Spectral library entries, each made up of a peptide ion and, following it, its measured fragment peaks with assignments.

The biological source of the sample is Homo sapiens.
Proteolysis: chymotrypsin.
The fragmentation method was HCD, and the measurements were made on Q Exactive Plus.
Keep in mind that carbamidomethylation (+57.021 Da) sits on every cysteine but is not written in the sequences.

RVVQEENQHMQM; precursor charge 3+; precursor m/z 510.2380
101.071:38.9 = Imm-Q
102.055:69.9 = Imm-E
104.053:41.0 = Imm-M
110.071:93.4 = Imm-H
120.081:33.8 = b2-17^2+
129.102:17.7
130.050:11.0
133.032:24.4
136.076:15.8
150.058:62.3 = y1
157.134:10.2
165.054:9.4
167.082:6.9
182.081:15.9
213.087:10.5
228.182:11.1 = a2
241.082:25.8
242.155:8.5 = b4^2+
249.097:8.4
256.176:39.3 = b2
260.106:15.6 = y2-18
261.090:17.2 = y2-17
269.106:18.0 = HM internal
327.249:28.5 = a3
355.245:100.0 = b3
372.271:32.7
380.171:11.3
397.164:9.0 = QHM internal
455.308:10.6 = a4
483.303:75.4 = b4
519.795:12.9
529.189:9.2 = y4-17
538.268:20.6
546.217:12.7 = y4
546.781:30.1
551.768:8.0 = b9-18^2+
552.263:16.4 = b9-17^2+
554.304:18.2
554.806:20.5
560.777:47.5 = b9^2+
584.352:16.6 = a5
585.819:7.4
586.309:11.4
595.320:10.8 = b5-17
600.307:6.9
612.348:63.9 = b5
617.788:6.7 = b10-17^2+
622.236:7.9
626.298:14.4 = b10^2+
634.812:13.9
639.267:9.0
640.235:8.2
657.253:7.6 = y5-17
659.345:8.2
659.845:13.9
690.327:13.8 = b11^2+
741.391:16.4 = b6
771.292:9.1 = y6-17
788.312:11.2 = y6
855.426:8.7 = b7
905.434:8.9
955.483:7.0
966.476:8.3
983.486:36.5 = b8
Posterior probability: 0.99

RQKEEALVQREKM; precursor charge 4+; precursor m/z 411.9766
102.055:33.6 = Imm-E
104.053:51.4 = Imm-M
105.066:15.7
110.071:31.8
112.087:11.5 = Imm-R-17
120.081:12.0
129.102:100.0
133.032:20.8
136.076:35.2
150.058:40.6 = y1
156.076:14.0
157.108:9.7
157.133:18.9 = AL-28 internal
173.092:9.6 = EA-28 internal
182.081:14.0
185.129:11.2 = AL internal
185.165:15.0
195.112:14.3
197.127:9.2
198.621:9.2 = b3-17^2+
201.087:12.7 = EA internal
240.133:18.8
257.658:13.1
262.650:31.4 = b4-18^2+
263.144:11.2 = b4-17^2+
268.140:13.8 = b2-17
271.656:20.9 = b4^2+
285.166:33.5 = b2
302.193:18.9
322.181:9.0
336.177:13.4 = b5^2+
357.698:10.5
371.694:13.1 = b6^2+
395.716:15.0 = y6^2+
396.233:9.9 = b3-17
405.869:8.6
406.204:8.9
407.473:13.1 = precursor-18^4+
407.722:25.8 = precursor-17^4+
407.973:20.3 = precursor-17^4+ M+1
408.214:11.9
414.240:32.9
428.238:15.5 = b7^2+
452.256:14.4 = y7^2+
463.778:9.7
487.780:14.3 = y8^2+
494.727:15.4
499.283:15.6 = b12^3+
499.942:8.8
505.287:42.7
511.771:11.0
524.294:9.8 = b4-18
525.280:9.0 = b4-17
542.304:31.5 = b4
543.295:16.6 = y9-18^2+
552.297:12.3 = y9^2+
560.317:11.4
561.800:13.6
641.373:24.0
659.387:12.8
691.355:22.9 = y5
742.379:8.6 = b6
762.351:9.5
790.423:19.1 = y6
Posterior probability: 0.99

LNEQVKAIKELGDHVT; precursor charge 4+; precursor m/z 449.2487
101.071:14.8 = Imm-Q
102.055:23.8 = y1-18
110.071:96.3 = Imm-H
120.066:38.0 = y1
120.080:11.3
129.102:100.0
183.113:33.6
197.128:12.9
199.071:10.3
200.139:15.7 = a2
211.107:18.0 = b2-17
216.098:30.7
219.134:23.2 = y2
226.083:14.1
228.134:23.4 = b2
244.092:24.9
258.108:9.7
310.115:19.0 = GDH internal
355.122:10.2
356.192:13.1 = y3
372.153:17.0 = NEQ internal
409.183:20.1 = GDHV internal
471.218:15.7 = y4
473.255:11.9
478.928:15.2
482.584:9.6
488.258:24.5
510.947:13.4
516.951:20.4
521.284:11.0
522.266:17.0
522.952:9.4 = y14^3+
526.284:14.7
528.239:37.9 = y5
541.795:10.9 = y10^2+
549.621:11.7
552.239:9.4
555.291:19.5
560.968:25.0 = y15^3+
605.842:15.2 = y11^2+
641.326:25.0 = y6
651.392:14.4
651.862:9.2
652.370:11.7
655.375:15.8 = y12^2+
660.862:11.5
663.357:15.9
665.859:25.0
670.348:9.3
674.867:15.9
680.340:16.5
709.374:15.8
710.397:12.9 = y13-18^2+
710.895:19.2 = b13-18^2+
717.890:22.7
719.902:18.9 = b13^2+
723.375:19.1
731.885:48.3
766.409:11.5 = b7-17
770.367:23.6 = y7
783.432:13.5 = b7
784.423:12.6
788.920:11.7
864.453:9.1
Posterior probability: 0.99

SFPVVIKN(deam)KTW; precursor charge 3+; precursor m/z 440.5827
102.055:3.1
110.071:3.3
115.087:2.3
120.081:32.6 = Imm-F
129.102:18.7
132.102:14.3
136.076:11.6
143.118:2.6
144.081:3.7
146.060:2.3
148.061:2.3
159.091:7.1 = Imm-W
160.043:2.3
162.091:9.3
165.054:3.3
166.086:7.2
169.133:30.0 = PV-28 internal
173.128:3.9
174.055:4.0
182.081:6.2
185.165:4.2 = VI-28 internal
188.070:8.8
197.102:2.3
197.128:30.9 = PV internal
201.123:3.4
205.097:6.6 = y1
207.112:100.0 = a2
207.133:2.7
210.025:2.7
213.160:2.6 = VI internal
226.118:2.4
235.106:6.4 = b2
242.186:2.3 = IK internal
244.129:5.8 = KN(deam) internal
270.156:2.4
294.156:3.9
296.196:20.0 = PVV internal
306.144:8.2 = y2
311.183:5.5
362.549:5.5 = y9^3+
372.223:2.6 = KN(deam)K internal
409.281:3.7 = PVVI internal
412.302:5.3
423.245:4.5
424.228:11.9
434.239:5.6 = y3
445.260:4.7 = y7^2+
494.791:3.2 = y8^2+
533.355:6.2
539.821:3.5
543.321:21.6 = y9^2+
549.268:10.9 = y4
550.262:2.5
565.304:3.7
593.305:3.1
660.385:2.6
677.359:11.9 = y5
678.380:4.8
706.400:2.3
780.498:2.7
790.440:7.7 = y6
791.434:4.3
889.512:12.3 = y7
988.570:2.7 = y8
Posterior probability: 0.99

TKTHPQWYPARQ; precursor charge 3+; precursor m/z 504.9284
101.070:3.2 = Imm-Q
110.071:12.7 = Imm-H
115.087:5.3
120.079:3.0
129.102:56.2
129.111:2.8
130.065:11.0
136.075:27.4 = Imm-Y
147.076:3.3 = y1
156.077:5.4
159.091:16.6 = Imm-W
167.092:3.0
182.081:3.3
195.088:6.3
198.124:5.4
201.122:2.7
211.119:4.0 = TH-28 internal
212.138:2.7 = b2-18
221.101:2.6 = TH-18 internal
222.087:3.9
226.118:23.5 = b4-17^2+
230.149:5.7 = b2
236.137:12.3 = y4^2+
239.114:22.9 = TH internal
291.671:6.0
322.152:3.0
325.198:3.6 = PAR internal
333.189:4.2
343.208:4.5
347.186:4.9 = b6^2+
374.215:6.4 = y3
384.197:2.5
395.206:4.6
406.210:2.9
412.195:8.1 = PQW internal
426.229:8.5
431.229:5.2
431.724:2.6
440.222:3.9 = b7^2+
440.264:4.2 = a4
450.246:5.1 = b4-18
454.240:7.0 = y4-17
459.234:2.4
465.731:3.1
468.256:15.7 = b4
471.266:100.0 = y4
475.240:2.4
499.248:3.8 = precursor-17^3+
507.762:5.6
514.751:7.5 = y8-17^2+
521.760:2.9 = b8^2+
523.262:15.8 = y8^2+
551.306:3.8
575.263:2.5 = PQWY internal
620.283:3.0
634.330:27.5 = y5
642.318:7.6 = y10^2+
693.365:6.8 = b6
706.364:7.0 = y11^2+
820.408:30.1 = y6
879.447:7.0 = b7
931.438:3.1 = y7-17
948.470:4.9 = y7
1045.519:21.2 = y8
Posterior probability: 0.99